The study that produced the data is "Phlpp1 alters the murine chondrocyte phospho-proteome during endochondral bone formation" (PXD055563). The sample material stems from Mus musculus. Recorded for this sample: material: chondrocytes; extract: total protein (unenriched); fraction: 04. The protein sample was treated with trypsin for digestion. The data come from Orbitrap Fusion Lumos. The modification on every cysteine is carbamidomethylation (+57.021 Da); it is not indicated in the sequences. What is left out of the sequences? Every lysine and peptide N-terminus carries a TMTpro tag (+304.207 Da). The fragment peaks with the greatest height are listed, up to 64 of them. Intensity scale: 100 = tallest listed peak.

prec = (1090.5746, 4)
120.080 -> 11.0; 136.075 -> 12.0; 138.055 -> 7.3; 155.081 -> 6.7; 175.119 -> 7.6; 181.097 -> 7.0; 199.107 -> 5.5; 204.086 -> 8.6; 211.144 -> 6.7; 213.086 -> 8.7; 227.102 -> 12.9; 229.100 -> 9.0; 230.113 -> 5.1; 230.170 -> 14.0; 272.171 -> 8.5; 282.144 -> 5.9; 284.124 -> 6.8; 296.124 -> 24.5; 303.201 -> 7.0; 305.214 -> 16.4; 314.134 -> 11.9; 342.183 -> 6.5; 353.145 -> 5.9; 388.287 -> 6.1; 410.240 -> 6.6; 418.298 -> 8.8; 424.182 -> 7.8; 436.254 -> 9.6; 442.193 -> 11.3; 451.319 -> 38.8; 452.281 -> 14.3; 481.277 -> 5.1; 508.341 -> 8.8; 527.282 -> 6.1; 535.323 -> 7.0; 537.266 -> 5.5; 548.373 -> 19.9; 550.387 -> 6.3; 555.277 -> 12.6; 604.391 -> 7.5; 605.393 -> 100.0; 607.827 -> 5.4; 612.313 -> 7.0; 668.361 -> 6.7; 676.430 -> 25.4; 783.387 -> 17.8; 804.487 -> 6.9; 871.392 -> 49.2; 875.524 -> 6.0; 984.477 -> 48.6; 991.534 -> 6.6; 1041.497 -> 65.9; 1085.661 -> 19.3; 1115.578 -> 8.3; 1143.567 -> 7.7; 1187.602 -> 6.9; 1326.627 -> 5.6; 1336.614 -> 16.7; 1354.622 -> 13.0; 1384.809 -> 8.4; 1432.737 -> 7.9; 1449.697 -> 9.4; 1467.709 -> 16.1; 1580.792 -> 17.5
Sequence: FCSGDLGPESILPDTQLLDPMLAEAPTTPLAQAPGK (strong, 90%)
Theoretical neutral mass: 4358.2675 Da
Precursor mass error: +0.4 ppm
Explained intensity: 76%
Taxon: Mus musculus
Precursor neutral mass: 4358.269 Da
Matched peaks: 120.080 [imm F], 155.081 [int. GP], 181.097 [int. PT-H2O], 199.107 [int. PT], 211.144 [int. LP], 213.086 [int. PD], 227.102 [int. PE], 229.100 [int. PM], 230.113 [int. TQ], 284.124 [int. GPE], 296.124 [int. PES-H2O], 303.201 [y3^2], 305.214 [whole tag], 314.134 [int. PES], 342.183 [int. PML], 410.240 [int. PLAQ], 442.193 [int. PDTQ], 451.319 [y1], 452.281 [b1], 481.277 [int. PLAQA], 508.341 [y2], 555.277 [int. PDTQL], 605.393 [y3], 612.313 [b2], 668.361 [int. PDTQLL], 676.430 [y4], 804.487 [y5], 871.392 [b5], 875.524 [y6], 984.477 [b6], 1041.497 [b7], 1085.661 [y8], 1326.627 [a10], 1336.614 [b10-H2O], 1354.622 [b10], 1384.809 [y11], 1449.697 [b11-H2O], 1467.709 [b11], 1580.792 [b12]